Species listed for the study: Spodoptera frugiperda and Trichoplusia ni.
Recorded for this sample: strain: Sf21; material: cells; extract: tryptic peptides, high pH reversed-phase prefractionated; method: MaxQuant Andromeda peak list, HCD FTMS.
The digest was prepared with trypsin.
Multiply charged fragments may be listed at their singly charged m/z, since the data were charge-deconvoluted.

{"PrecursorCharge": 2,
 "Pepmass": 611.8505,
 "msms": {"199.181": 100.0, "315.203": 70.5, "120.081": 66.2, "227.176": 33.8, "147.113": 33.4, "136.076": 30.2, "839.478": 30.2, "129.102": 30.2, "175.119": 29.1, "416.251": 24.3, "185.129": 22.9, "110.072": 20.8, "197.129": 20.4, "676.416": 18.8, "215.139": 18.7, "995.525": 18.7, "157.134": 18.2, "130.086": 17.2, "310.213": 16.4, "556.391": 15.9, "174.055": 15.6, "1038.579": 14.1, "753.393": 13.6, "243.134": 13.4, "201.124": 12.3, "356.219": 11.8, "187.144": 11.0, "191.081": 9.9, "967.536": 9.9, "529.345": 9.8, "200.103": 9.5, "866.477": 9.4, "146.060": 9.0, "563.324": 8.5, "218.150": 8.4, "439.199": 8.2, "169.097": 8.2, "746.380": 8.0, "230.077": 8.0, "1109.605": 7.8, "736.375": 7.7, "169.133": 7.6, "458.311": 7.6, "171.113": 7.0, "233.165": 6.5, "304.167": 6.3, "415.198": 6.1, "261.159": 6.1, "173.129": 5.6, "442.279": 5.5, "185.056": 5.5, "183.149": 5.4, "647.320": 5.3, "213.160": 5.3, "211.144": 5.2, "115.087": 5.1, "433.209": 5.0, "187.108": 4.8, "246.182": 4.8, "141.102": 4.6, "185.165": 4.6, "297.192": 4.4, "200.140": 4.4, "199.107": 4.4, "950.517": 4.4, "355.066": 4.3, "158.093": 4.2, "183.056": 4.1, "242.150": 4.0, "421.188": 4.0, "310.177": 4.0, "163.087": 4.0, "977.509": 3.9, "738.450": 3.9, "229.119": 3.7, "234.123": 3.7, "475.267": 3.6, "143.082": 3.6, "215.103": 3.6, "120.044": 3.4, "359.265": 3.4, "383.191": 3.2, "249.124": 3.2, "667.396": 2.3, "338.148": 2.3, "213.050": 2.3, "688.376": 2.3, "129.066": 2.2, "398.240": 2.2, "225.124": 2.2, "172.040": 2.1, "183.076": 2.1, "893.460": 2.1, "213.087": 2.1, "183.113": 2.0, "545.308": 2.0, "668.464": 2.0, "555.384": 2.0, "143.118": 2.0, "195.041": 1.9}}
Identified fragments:
y1 +R: 175.119
y4 +GLL: 458.311
y5 +A: 529.345
y6 +F: 676.416
y7 +Y: 839.478
y8 +Q: 967.536
y9 +A: 1038.579
y10 +A: 1109.605
b2 +LA: 185.129
y1-NH3: 158.093
y8-NH3: 950.517
a2: 157.134
internal-AGL: 242.150
internal-QYF: 439.199
imm F: 120.081
imm Y: 136.076
Sequence: LAAQYFAGLLR (prob. 99%)
PTMs: none; Molecular formula: C58H91N15O14; Error: -0.4 ppm; Intensity explained: 26%; Protein: Phospholipase ABHD3 (LOC118278286, A0A2H1WGG5); Position in protein: 373-383; Precursor neutral mass: 1221.686 Da